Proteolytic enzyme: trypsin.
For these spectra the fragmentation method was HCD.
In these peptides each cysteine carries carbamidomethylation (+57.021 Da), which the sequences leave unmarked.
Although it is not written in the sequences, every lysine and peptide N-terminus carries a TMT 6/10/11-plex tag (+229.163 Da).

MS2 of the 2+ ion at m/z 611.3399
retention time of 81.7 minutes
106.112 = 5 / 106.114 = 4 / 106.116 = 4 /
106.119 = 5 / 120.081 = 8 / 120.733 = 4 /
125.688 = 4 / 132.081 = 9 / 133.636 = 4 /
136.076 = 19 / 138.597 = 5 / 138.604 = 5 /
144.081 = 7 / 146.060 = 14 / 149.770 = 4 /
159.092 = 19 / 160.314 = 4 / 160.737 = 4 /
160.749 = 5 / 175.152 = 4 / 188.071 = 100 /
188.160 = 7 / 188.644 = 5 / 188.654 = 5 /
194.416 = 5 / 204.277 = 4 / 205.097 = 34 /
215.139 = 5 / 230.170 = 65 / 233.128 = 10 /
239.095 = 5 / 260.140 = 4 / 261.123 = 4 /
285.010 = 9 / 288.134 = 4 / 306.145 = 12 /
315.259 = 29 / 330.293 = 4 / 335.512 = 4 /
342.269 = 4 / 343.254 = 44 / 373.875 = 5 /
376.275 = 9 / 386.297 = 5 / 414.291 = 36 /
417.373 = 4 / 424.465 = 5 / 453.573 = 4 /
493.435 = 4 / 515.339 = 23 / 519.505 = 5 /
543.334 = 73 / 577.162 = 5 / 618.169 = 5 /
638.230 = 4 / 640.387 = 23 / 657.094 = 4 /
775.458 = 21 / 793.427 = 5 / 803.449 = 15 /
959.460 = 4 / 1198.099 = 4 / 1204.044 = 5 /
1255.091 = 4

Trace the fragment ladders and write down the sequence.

Taking the precursor at m/z 611.3399 with its charge of 2+, we get a neutral mass of 1220.665 Da.

b series, reading in from the N-terminus, initial value a proton (1.007):
b1 343.254: +342.247 = L/I with the terminal +229.16
b2 414.291: +71.037 = A
b3 543.334: +129.043 = E
b4 640.387: +97.053 = P
b5 803.449: +163.062 = Y
Step from the last b ion to MH+ less water: 400.21 = residues left unassigned

Reading, N- to C-terminus: LAEPY(400.21 Da) (unresolved stretches are given as masses). L is written for L/I.

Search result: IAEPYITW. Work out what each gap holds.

Gap 400.21 -> ITW (400.211)
Whole peptide: calculated 1220.664 Da, measured 1220.665.

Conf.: secure, 99%
Peak assignments:
ion	m/z
y1	205.10
y2	306.15
b1	343.25
b2	414.29
b3	543.33
b4	640.39
b5	803.45
y2-H2O	288.13
a1	315.26
a2	386.30
a3	515.34
a5	775.46
int IT	215.14
int PY-CO	233.13
int PY	261.12
imm(Y)	136.08
imm(W)	159.09
cleaved tag	230.17